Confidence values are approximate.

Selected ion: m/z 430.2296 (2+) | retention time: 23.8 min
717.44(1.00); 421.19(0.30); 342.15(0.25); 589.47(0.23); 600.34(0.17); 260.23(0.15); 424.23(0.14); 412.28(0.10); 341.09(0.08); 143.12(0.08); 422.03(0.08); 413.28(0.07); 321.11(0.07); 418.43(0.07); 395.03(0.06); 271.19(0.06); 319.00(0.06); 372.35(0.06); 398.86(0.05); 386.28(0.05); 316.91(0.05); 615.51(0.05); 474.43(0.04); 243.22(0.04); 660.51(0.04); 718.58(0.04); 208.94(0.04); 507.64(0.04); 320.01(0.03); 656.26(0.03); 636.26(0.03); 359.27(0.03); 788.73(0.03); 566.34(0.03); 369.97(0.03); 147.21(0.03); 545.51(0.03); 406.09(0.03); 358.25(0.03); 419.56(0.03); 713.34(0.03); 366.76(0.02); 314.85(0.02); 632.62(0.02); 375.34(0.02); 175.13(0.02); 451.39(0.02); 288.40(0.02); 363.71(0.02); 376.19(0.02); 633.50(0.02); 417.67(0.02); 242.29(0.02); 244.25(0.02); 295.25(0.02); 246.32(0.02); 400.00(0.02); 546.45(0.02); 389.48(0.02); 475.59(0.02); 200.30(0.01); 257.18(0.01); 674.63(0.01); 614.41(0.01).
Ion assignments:
143.12  b2
147.21  y1
260.23  y2
271.19  b4
359.27  y7++
375.34  y3
386.28  b5
421.19  prec-H2O++
474.43  y4
475.59  y4 isotope
589.47  y5
600.34  b7
660.51  y6
713.34  b8
717.44  y7
718.58  y7 isotope
Candidates: {"AAGADVDIK": 0.99}
PTMs: none | Monoisotopic mass: 858.4447 Da | Error: -0.1 ppm | Share of listed intensity explained: 53% | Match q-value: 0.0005 | Residues whose order the peaks leave open: none

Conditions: Protease: trypsin. Dissociation method: CID. MS2 resolution: low (0.5 m/z tolerance).